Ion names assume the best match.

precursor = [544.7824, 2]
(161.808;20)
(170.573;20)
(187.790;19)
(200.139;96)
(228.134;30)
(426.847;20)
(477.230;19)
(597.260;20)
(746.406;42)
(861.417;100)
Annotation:
mz,ion
746.41,y7
861.42,y8
228.13,b2
200.14,a2
Match: NLDAIDQATK (60%)

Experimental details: Species of origin: Eubacterium maltosivorans. Conditions of this sample: material: cells; medium: basal medium with 2.5 g/L peptone and 2.5 g/L yeast extract; treatment: carnitine; dose: 20 mM; time: late exponential phase. The digest was prepared with trypsin. MS/MS on Orbitrap Exploris 480, fragmentation by HCD.